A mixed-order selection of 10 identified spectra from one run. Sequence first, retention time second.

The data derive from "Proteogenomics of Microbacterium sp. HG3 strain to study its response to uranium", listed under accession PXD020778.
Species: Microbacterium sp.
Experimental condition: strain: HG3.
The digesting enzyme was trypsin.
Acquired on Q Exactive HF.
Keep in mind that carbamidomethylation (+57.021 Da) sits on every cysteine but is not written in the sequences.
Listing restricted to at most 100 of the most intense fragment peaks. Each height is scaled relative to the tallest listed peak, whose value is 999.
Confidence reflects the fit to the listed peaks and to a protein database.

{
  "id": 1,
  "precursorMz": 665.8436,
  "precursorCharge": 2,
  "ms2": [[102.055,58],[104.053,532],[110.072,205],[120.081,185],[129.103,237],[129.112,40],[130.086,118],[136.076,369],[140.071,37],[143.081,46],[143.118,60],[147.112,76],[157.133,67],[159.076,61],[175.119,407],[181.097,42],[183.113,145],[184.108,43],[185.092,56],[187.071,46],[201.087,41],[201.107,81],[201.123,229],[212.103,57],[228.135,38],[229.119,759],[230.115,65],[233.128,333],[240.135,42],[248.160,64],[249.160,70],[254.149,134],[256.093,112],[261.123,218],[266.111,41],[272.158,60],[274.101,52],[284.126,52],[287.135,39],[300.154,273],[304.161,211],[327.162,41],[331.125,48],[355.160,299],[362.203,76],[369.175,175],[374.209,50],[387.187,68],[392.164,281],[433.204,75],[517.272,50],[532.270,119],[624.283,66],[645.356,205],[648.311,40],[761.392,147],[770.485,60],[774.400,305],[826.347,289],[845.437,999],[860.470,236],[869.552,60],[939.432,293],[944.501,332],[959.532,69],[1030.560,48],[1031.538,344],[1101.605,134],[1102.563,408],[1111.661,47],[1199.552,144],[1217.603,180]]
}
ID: IDASVAELVEER (firm, 99%)
Annotated peaks:
imm(E) 102.055
imm(R) 129.112
int. AS 159.076
y1 175.119
int. DA 187.071
int. AE 201.087
a2 201.123
b2 229.119
int. DAS-18 256.093
a3 272.158
int. DAS 274.101
y2-17 287.135
b3 300.154
y2 304.161
b4-18 369.175
b4 387.187
y3 433.204
y4 532.270
y5 645.356
y6 774.400
y7 845.437
y8 944.501
y9 1031.538
y10 1102.563
y11 1217.603
Likely also present: MPYLSDMMNTK (2+, m/z 665.80): y1 147.112, y2 248.160, y3 362.203, b3 392.164, y5 624.283, y7 826.347, y8 939.432
RT: 69.2 min

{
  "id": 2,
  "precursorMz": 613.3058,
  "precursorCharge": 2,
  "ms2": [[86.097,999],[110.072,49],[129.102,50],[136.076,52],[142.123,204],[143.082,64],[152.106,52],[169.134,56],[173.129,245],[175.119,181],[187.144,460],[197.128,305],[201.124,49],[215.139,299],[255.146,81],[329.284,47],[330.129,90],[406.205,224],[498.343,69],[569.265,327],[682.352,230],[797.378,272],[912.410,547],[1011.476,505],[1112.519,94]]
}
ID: LTVDDLYGSSR (firm, 99%)
Annotated peaks:
imm(L/I) 86.097
imm(Y) 136.076
int. TV-28 173.129
y1 175.119
a2 187.144
b2-18 197.128
int. TV 201.124
b2 215.139
int. VDD 330.129
y4 406.205
y5 569.265
y6 682.352
y7 797.378
y8 912.410
y9 1011.476
y10 1112.519
RT: 53.9 min

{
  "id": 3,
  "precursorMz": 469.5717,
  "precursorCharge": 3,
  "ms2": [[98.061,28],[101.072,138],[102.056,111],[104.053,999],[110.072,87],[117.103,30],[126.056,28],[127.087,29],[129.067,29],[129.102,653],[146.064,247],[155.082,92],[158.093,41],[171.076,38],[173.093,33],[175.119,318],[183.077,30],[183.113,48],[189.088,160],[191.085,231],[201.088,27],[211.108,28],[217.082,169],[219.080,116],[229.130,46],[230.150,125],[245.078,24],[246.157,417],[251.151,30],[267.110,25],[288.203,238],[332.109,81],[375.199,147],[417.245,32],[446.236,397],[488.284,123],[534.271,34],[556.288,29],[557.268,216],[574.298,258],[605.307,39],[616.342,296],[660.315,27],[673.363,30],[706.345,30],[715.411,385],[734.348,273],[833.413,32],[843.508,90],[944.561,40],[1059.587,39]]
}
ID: GPEHLAEVQAEAR (good, 90%)
Annotated peaks:
imm(Q) 101.072
imm(E) 102.056
imm(H) 110.072
a2 127.087
b2 155.082
y1-17 158.093
y1 175.119
y2-17 229.130
y2 246.157
y3 375.199
y4 446.236
b5 534.271
y5-18 556.288
y5-17 557.268
y5 574.298
b6 605.307
y6 673.363
b7 734.348
b8 833.413
RT: 19.2 min

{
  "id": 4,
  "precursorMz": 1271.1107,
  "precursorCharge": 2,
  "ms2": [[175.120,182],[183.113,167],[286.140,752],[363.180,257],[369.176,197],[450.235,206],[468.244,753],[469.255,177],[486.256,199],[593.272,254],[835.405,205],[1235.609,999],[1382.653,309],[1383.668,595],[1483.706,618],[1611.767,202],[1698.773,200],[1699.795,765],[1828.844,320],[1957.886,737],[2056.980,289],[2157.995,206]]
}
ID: EGVVTVEESQTFGTELELTEGMR (firm, 98%)
Annotated peaks:
y1 175.120
b3 286.140
y3 363.180
b5-18 468.244
b5 486.256
y5 593.272
y7 835.405
y11 1235.609
y12 1382.653
y13 1483.706
y14 1611.767
RT: 94.9 min

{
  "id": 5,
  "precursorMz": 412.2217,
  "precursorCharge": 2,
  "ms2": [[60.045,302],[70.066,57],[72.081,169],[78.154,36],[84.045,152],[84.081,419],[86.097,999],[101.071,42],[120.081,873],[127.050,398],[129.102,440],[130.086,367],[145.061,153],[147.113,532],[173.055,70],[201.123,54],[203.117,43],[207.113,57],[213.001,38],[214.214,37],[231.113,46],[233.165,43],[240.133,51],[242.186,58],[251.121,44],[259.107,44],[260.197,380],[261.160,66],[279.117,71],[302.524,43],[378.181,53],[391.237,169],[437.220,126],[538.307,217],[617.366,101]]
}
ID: GDLFMLK (firm, 99%)
Annotated peaks:
imm(K-17) 84.081
imm(L/I) 86.097
imm(F) 120.081
y1-18 129.102
y1-17 130.086
a2 145.061
y1 147.113
b2 173.055
int. LF-28 233.165
y2-18 242.186
int. FM-28 251.121
y2 260.197
int. LF 261.160
int. FM 279.117
y3 391.237
y4 538.307
RT: 65.1 min

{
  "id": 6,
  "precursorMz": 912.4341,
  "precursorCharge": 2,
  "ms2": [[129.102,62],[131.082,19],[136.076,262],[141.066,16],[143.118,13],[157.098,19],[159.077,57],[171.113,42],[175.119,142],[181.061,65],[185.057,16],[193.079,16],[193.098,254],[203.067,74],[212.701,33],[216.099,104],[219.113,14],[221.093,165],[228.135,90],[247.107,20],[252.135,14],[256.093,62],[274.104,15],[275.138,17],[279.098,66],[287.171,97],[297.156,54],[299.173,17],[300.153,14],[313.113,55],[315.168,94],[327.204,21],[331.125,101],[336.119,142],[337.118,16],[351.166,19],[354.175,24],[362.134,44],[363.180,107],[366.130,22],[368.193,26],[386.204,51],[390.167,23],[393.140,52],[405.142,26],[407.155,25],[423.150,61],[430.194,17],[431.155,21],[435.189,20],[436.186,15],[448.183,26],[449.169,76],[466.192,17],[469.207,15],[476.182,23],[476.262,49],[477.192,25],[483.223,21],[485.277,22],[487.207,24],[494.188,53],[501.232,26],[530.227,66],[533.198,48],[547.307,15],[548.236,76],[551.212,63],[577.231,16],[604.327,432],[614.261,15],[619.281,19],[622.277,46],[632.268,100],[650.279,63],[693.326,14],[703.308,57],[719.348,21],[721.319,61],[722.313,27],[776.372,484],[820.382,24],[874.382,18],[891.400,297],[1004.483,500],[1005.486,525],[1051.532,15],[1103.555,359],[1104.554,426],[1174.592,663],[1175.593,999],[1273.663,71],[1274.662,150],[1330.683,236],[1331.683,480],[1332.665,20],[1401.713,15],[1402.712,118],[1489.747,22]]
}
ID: GYDSAGVAVIDGDGALGMR (firm, 99%)
Annotated peaks:
int. GV-28 129.102
int. SA-28 131.082
imm(Y) 136.076
int. SA-18 141.066
int. VA-28 143.118
int. GV 157.098
int. SA 159.077
int. VA 171.113
y1 175.119
int. DS-18 185.057
a2 193.098
int. DS 203.067
int. SAG 216.099
b2 221.093
int. AGV 228.135
int. DSA-18 256.093
int. DSA 274.104
int. YD 279.098
int. AGVA 299.173
int. SAGV 315.168
int. GVAV 327.204
int. DSAG 331.125
b3 336.119
y3 363.180
int. YDS 366.130
b4-18 405.142
b4 423.150
a5 466.192
b5-18 476.182
y4 476.262
b5 494.188
b6-18 533.198
y5 547.307
b6 551.212
y6 604.327
b7-18 632.268
b7 650.279
b8-18 703.308
y7 719.348
b8 721.319
y8 776.372
b9 820.382
y9-17 874.382
y9 891.400
y10 1004.483
y10 M+1 1005.486
y11 1103.555
y11 M+1 1104.554
y12 1174.592
y13 1273.663
y14 1330.683
y15 1401.713
RT: 74.9 min

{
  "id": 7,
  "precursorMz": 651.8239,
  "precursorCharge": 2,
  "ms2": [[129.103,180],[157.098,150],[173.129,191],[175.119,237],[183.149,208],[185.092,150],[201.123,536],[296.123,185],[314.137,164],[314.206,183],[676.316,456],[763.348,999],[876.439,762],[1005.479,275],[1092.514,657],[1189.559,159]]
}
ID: LPSELSGGMQQR (good, 90%)
Annotated peaks:
int. PS-28 157.098
int. LS-28 173.129
y1 175.119
a2 183.149
int. PS 185.092
int. LS 201.123
y6 676.316
y7 763.348
y8 876.439
y9 1005.479
y10 1092.514
y11 1189.559
RT: 34.8 min

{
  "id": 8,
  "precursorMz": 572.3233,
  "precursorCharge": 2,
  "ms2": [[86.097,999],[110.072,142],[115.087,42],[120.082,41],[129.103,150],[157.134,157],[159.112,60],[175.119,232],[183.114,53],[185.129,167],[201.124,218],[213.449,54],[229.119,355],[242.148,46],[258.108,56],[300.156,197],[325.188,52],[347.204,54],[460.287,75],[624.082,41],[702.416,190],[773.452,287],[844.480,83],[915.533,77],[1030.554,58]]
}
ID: LDAAAELITAR (firm, 99%)
Annotated peaks:
imm(L/I) 86.097
y1 175.119
a2 201.124
b2 229.119
int. DAA 258.108
b3 300.156
y3 347.204
y4 460.287
y6 702.416
y7 773.452
y9 915.533
y10 1030.554
RT: 57.3 min

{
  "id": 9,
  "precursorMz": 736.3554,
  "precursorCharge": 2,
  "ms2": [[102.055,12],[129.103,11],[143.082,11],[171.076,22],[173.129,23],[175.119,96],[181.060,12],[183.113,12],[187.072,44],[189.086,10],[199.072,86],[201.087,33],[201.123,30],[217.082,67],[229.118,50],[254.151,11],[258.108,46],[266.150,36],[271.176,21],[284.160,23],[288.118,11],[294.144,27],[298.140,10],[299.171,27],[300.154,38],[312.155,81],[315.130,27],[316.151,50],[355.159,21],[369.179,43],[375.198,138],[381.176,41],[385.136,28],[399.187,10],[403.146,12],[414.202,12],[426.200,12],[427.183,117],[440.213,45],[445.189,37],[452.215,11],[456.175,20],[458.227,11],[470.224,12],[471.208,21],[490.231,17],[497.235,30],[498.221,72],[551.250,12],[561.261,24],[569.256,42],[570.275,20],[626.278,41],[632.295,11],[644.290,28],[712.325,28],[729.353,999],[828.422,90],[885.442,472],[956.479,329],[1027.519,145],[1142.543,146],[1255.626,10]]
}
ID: ESLDAAGVPAADAER (firm, 99%)
Annotated peaks:
a1 102.055
int. AA 143.082
int. SL-28 173.129
y1 175.119
int. SL-18 183.113
int. DA 187.072
a2 189.086
b2-18 199.072
int. AE 201.087
int. SL 201.123
b2 217.082
int. LD 229.118
int. GVP 254.151
int. DAA 258.108
int. SLD-18 298.140
int. AAGV 299.171
int. LDA 300.154
b3-18 312.155
int. DAAG 315.130
int. SLD 316.151
int. PAAD 355.159
y3 375.198
int. PAADA 426.200
b4-18 427.183
b4 445.189
y4 490.231
b5-18 498.221
y5 561.261
b6-18 569.256
b7-18 626.278
y6 632.295
b7 644.290
y7-17 712.325
y7 729.353
y8 828.422
y9 885.442
y10 956.479
y11 1027.519
y12 1142.543
y13 1255.626
RT: 35.9 min

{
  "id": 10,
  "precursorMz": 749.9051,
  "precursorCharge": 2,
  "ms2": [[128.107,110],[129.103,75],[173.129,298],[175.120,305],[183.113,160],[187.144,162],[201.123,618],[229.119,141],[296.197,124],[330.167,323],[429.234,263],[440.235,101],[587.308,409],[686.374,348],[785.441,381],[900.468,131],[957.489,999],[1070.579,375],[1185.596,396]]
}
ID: VTLDLGDVVFGAHR (firm, 99%)
Annotated peaks:
a2 173.129
y1 175.120
b2-18 183.113
b2 201.123
int. LD 229.119
b3-18 296.197
int. TLD 330.167
b4 429.234
y4 440.235
y5 587.308
y6 686.374
y7 785.441
y8 900.468
y9 957.489
y10 1070.579
y11 1185.596
RT: 82.3 min